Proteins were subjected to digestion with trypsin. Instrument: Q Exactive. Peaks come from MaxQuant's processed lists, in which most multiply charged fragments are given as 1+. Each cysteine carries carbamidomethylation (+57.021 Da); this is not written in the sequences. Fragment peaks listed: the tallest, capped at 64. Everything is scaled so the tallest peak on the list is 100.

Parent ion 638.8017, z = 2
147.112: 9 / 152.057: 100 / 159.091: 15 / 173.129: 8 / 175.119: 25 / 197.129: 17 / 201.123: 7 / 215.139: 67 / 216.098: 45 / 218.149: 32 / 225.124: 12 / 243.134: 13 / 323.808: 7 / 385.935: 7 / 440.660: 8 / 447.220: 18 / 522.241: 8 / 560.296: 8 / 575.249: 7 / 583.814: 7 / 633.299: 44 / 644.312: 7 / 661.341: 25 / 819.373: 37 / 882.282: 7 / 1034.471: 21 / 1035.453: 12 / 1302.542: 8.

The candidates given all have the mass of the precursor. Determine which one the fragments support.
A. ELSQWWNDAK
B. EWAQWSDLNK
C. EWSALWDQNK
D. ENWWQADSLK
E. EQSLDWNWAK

A
Matched b and y ions: 8 for A, 1 for B, 1 for C, 2 for D and 3 for E.

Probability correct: 0.99
Assigned peaks: [(147.112, "y1"), (159.091, "imm W"), (201.123, "y2-NH3"), (215.139, "a2"), (216.098, "internal-SQ"), (218.149, "y2"), (225.124, "b2-H2O"), (243.134, "b2"), (447.220, "y4"), (633.299, "y5"), (644.312, "b5"), (819.373, "y6"), (1034.471, "y8")]